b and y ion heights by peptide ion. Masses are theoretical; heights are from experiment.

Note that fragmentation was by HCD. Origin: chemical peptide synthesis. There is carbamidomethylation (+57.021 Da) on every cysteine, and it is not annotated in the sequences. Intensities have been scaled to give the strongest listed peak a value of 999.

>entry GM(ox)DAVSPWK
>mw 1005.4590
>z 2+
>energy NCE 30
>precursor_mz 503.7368
mz,int,assignment
147.11,100,y1
205.06,300,b2
320.09,210,b3
333.19,120,y2
391.13,80,b4
430.24,470,y3
475.23,50,y8 2+
490.20,30,b5
517.28,539,y4
616.35,270,y5
687.38,270,y6
802.41,999,y7

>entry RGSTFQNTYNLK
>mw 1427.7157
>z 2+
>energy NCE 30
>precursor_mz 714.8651
mz,int,assignment
147.11,679,y1
260.20,509,y2
374.24,400,y3
396.19,70,b7 2+
402.21,70,b4
446.72,490,b8 2+
528.25,60,b9 2+
537.30,80,y4
549.28,180,b5
585.27,170,b10 2+
641.81,320,b11 2+
677.34,290,b6
752.39,40,y6
791.38,310,b7
892.43,589,b8
1027.52,270,y8
1055.49,619,b9
1169.53,999,b10
1272.62,50,y11
1282.62,430,b11

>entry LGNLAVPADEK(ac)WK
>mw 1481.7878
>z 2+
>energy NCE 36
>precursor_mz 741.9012
mz,int,assignment
147.11,20,y1
171.11,100,b2
285.16,619,b3
333.19,110,y2
398.24,80,b4
458.23,30,y7 2+
469.28,100,b5
503.30,230,y3
568.35,40,b6
632.34,160,y4
747.37,90,y5
818.40,60,y6
915.46,999,y7
1014.53,200,y8
1085.56,120,y9
1198.65,10,y10

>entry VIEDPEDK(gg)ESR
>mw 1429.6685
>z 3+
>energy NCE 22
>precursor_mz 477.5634
mz,int,assignment
175.12,10,y1
213.16,250,b2
262.15,50,y2
317.17,20,y4 2+
342.20,20,b3
374.68,30,y5 2+
391.19,50,y3
457.23,90,b4
487.73,999,y7 2+
545.24,160,y8 2+
609.77,689,y9 2+
633.33,40,y4
666.31,280,y10 2+
748.36,40,y5
877.40,10,y6
974.45,50,y7
1089.48,10,y8

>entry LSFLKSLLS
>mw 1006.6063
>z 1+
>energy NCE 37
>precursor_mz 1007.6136
mz,int,assignment
201.12,605,b2
219.13,53,y2
348.19,999,b3
461.28,237,b4
547.34,237,y5
589.37,105,b5
676.40,605,b6
789.49,158,b7
902.57,53,b8

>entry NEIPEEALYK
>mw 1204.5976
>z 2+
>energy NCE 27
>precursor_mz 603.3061
mz,int,assignment
244.09,849,b2
310.18,20,y2
357.18,440,b3
423.26,20,y3
425.22,190,y7 2+
481.76,50,y8 2+
494.30,20,y4
623.34,30,y5
752.38,20,y6
849.44,999,y7
962.52,140,y8

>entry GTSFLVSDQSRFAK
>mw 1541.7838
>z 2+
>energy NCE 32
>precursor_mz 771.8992
mz,int,assignment
147.11,70,y1
159.08,50,b2
218.15,40,y2
246.11,50,b3
365.22,20,y3
393.18,90,b4
469.74,30,y8 2+
506.26,100,b5
519.27,90,y9 2+
521.32,30,y4
575.81,100,y10 2+
605.33,30,b6
608.35,90,y5
649.35,80,y11 2+
692.86,100,y12 2+
736.41,270,y6
743.39,20,y13 2+
851.44,170,y7
938.47,999,y8
1037.54,819,y9
1150.62,330,y10
1178.58,30,b11
1297.69,70,y11
1325.65,20,b12
1384.72,40,y12
1396.69,40,b13

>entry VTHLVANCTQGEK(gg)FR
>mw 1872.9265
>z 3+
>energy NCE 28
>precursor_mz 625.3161
mz,int,assignment
175.12,90,y1
201.12,80,b2
322.19,90,y2
338.18,180,b3
347.19,20,y4 2+
368.21,50,b7 2+
375.70,80,y5 2+
439.73,50,y6 2+
448.23,50,b8 2+
451.27,160,b4
490.25,60,y7 2+
498.75,30,b9 2+
550.33,180,b5
564.33,170,y3
570.27,60,y8 2+
591.29,30,b11 2+
621.37,140,b6
627.29,40,y9 2+
662.81,70,y10 2+
693.37,130,y4
712.34,110,y11 2+
735.41,180,b7
750.39,999,y5
768.88,90,y12 2+
776.88,20,b13 2+
837.41,50,y13 2+
878.45,509,y6
895.45,120,b8
979.50,210,y7
996.49,60,b9

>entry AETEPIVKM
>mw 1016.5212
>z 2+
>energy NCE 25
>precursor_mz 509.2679
mz,int,assignment
150.06,90,y1
201.09,619,b2
278.15,370,y2
294.18,80,y5 2+
302.13,120,b3
377.22,100,y3
409.23,70,y7 2+
431.18,90,b4
473.75,30,y8 2+
490.31,20,y4
587.36,799,y5
641.31,50,b6
716.40,130,y6
740.38,110,b7
817.45,999,y7
868.48,20,b8
946.49,30,y8

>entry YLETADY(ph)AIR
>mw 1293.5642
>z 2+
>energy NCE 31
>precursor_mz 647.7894
mz,int,assignment
175.12,180,y1
277.15,619,b2
288.20,60,y2
359.15,30,y5 2+
359.24,70,y3
394.67,100,y6 2+
406.20,90,b3
445.19,50,y7 2+
507.24,30,b4
566.26,20,y9 2+
602.27,300,y4
717.30,420,y5
788.33,639,y6
889.38,999,y7
1018.42,789,y8
1131.51,140,y9

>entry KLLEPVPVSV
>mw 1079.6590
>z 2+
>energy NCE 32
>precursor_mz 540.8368
mz,int,assignment
118.09,210,y1
205.12,829,y2
291.19,20,b5 2+
304.19,20,y3
340.72,40,b6 2+
355.27,50,b3
389.25,70,b7 2+
401.24,290,y4
482.30,10,b9 2+
484.31,170,b4
581.37,70,b5
597.36,20,y6
680.43,999,b6
777.49,30,b7
876.56,340,b8
963.59,70,b9

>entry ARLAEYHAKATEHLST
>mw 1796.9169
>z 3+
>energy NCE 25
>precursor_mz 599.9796
mz,int,assignment
120.07,200,y1
207.10,133,y2
320.18,100,y3
421.22,433,b7 2+
456.74,266,b8 2+
457.24,200,y4
479.25,100,y9 2+
520.79,266,b9 2+
541.31,333,b5
547.78,33,y10 2+
556.30,133,b10 2+
586.28,33,y5
606.83,67,b11 2+
629.31,300,y11 2+
671.35,166,b12 2+
704.37,166,b6
729.35,100,y13 2+
739.88,999,b13 2+
758.37,133,y7
785.90,67,y14 2+
796.42,366,b14 2+
841.43,100,b7
886.46,133,y8
957.50,100,y9